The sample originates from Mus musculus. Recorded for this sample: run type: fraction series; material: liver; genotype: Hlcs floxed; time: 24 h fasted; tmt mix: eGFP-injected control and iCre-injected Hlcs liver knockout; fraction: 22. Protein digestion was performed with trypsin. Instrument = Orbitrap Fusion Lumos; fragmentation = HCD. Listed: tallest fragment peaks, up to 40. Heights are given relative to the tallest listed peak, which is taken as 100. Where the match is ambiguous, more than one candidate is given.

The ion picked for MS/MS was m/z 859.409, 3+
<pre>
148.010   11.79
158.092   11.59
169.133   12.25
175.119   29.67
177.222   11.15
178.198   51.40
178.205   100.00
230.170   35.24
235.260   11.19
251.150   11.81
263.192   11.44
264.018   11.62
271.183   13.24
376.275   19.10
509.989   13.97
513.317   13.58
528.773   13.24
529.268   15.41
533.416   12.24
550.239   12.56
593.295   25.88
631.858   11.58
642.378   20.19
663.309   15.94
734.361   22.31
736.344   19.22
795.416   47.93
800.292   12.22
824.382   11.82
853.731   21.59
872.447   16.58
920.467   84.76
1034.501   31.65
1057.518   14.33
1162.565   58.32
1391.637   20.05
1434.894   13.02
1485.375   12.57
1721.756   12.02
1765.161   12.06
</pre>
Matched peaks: 175.119 y1 +R, 550.239 y4 +SC[Carbamidomethyl]Q, 734.361 y6 +LA, 1034.501 y9 +TQA, 1162.565 y11 +GA, 1391.637 y13 +ND, 642.378 b4, 920.467 b6 +YD, 1057.518 b7 +H, 529.268 b7 2+, 593.295 b8 2+ +Q, 736.344 b11 2+ +NDG, 158.092 y1-NH3, 853.731 p-NH3 3+, 230.170 intact tag
Match: [TMT6plex]-GQINYDHQNDGATQALASC[Carbamidomethyl]QR
Estimated confidence: high, 99%
Modified residues: a TMT 6/10/11-plex tag on the N-terminus and carbamidomethylation on C19
Elemental formula: C102[13C]4H167N34[15N]O38S
Matched intensity: 47%
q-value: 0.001
Protein match: Protein ERGIC-53 (Lman1, Q9D0F3)
Species: Mus musculus
Specificity: one end was not made by the enzyme
Stretches of unproven order: G1-N4, Y5-D6, N9-D10, T13-A15, L16-A17, S18-Q20